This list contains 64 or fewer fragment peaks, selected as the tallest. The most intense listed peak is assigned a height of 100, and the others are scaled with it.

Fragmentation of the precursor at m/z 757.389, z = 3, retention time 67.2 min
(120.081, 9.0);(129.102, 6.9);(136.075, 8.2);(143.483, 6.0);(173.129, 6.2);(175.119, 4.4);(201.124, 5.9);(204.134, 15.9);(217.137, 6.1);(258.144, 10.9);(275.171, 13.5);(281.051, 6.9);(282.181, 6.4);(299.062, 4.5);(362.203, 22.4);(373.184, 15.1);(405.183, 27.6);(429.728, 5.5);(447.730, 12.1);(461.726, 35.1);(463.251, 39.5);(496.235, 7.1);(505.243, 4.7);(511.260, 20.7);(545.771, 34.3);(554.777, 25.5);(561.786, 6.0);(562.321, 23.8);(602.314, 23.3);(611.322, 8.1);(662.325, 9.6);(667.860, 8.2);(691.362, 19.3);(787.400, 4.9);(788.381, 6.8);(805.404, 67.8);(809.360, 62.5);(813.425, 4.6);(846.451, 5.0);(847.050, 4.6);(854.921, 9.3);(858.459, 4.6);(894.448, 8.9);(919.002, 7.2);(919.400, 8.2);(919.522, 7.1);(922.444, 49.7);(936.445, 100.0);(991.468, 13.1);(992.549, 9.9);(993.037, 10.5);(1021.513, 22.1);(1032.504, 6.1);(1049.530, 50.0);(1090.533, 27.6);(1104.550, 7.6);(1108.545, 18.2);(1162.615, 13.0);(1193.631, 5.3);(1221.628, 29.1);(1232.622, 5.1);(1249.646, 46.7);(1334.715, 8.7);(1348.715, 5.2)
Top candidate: unassigned

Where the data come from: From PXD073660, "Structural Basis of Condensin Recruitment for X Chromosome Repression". The sample derives from Caenorhabditis elegans. Recorded for this sample: treatment: BS3 cross-linking; dose: 0.5 mM BS3; extract: in-gel trypsin digest of cross-linked bands. Proteins were proteolysed with trypsin. Tandem mass spectra were obtained on Orbitrap Ascend.